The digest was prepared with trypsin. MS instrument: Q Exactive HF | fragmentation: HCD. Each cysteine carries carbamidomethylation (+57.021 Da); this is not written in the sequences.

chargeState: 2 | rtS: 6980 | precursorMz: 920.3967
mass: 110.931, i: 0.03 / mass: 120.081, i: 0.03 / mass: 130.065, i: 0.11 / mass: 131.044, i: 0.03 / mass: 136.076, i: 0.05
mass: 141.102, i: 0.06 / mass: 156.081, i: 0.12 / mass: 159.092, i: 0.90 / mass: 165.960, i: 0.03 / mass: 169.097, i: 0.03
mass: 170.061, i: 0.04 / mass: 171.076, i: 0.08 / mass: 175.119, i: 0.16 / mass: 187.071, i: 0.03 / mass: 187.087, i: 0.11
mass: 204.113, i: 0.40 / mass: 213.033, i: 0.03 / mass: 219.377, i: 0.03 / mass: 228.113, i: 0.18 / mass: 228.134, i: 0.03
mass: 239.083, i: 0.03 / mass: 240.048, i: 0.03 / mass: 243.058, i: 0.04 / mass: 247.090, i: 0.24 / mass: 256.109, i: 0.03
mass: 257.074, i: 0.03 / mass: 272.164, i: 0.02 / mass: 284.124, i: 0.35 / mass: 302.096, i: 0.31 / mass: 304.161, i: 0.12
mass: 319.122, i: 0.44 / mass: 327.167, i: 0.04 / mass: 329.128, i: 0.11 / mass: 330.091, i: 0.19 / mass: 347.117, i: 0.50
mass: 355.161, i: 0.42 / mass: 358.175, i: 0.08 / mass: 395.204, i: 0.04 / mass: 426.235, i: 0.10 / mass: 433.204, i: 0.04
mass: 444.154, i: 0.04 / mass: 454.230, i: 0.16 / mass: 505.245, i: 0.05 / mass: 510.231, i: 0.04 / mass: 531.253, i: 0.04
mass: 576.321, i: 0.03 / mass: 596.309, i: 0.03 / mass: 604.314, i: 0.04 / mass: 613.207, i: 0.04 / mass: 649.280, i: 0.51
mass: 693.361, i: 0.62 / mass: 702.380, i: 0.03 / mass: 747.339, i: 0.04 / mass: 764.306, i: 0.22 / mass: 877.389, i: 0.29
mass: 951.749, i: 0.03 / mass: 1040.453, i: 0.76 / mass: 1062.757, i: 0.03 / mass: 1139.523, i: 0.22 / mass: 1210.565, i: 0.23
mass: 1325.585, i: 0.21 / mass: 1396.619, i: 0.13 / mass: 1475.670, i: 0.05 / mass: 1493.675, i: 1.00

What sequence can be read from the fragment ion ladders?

Since the precursor at m/z 920.3967 has charge 2+, its neutral mass is 1838.779 Da.

y series, C-terminal end first, starting from the mass of water plus a proton (19.018):
y1 175.119: +156.101 = R
y2 304.161: +129.042 = E
y3 433.204: +129.043 = E
y5 649.280: +216.076 = a gap consistent with D + T, or E + S
y6 764.306: +115.026 = D
y7 877.389: +113.083 = L/I
y8 1040.453: +163.064 = Y
y9 1139.523: +99.070 = V
y10 1210.565: +71.042 = A
y11 1325.585: +115.020 = D
y12 1396.619: +71.034 = A
y13 1493.675: +97.056 = P
Step from the last y ion to MH+: 346.11 = a gap consistent with C(+57.02) + W

Together the steps give [346.11]PADAVYLD[216.076]EER, with each open stretch written as its mass. Any L could be I.

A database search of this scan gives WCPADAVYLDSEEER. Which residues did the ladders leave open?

- WC(cam): calculated 346.110, observed 346.11
- SE: calculated 216.075, observed 216.076
Its calculated mass is 1838.778 Da, and the precursor gives 1838.779.

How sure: firm, 99%
Marked peaks: 175.119 -> y1; 304.161 -> y2; 433.204 -> y3; 649.280 -> y5; 764.306 -> y6; 877.389 -> y7; 1040.453 -> y8; 1139.523 -> y9; 1210.565 -> y10; 1325.585 -> y11; 1396.619 -> y12; 1493.675 -> y13; 747.339 -> y13^2+; 347.117 -> b2; 1475.670 -> y13-18; 319.122 -> a2; 141.102 -> int PA-28; 169.097 -> int PA; 187.071 -> int AD; 284.124 -> int PAD; 329.128 -> int CPA; 355.161 -> int PADA; 444.154 -> int CPAD; 454.230 -> int PADAV; 136.076 -> immonium Y; 159.092 -> immonium W